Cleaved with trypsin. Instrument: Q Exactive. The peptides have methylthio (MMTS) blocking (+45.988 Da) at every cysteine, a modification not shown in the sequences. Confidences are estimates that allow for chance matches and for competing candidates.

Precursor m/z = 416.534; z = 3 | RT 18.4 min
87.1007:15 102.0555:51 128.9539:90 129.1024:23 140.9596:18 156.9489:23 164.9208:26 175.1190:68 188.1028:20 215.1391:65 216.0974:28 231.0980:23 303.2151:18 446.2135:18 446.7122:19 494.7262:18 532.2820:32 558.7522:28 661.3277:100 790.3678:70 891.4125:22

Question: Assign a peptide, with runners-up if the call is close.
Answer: IENTEEDNKR (99%)

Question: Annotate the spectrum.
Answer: [(102.0555, "E immonium"), (175.1190, "y_1+"), (188.1028, "NT-CO internal"), (215.1391, "a_2+"), (216.0974, "NT internal"), (231.0980, "TE internal"), (303.2151, "y_2+"), (446.2135, "y_7++"), (446.7122, "y_7++ isotope"), (494.7262, "y_8-NH3++"), (532.2820, "y_4+"), (558.7522, "y_9-H2O++"), (661.3277, "y_5+"), (790.3678, "y_6+"), (891.4125, "y_7+")]

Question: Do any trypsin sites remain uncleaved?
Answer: 1 (after K9).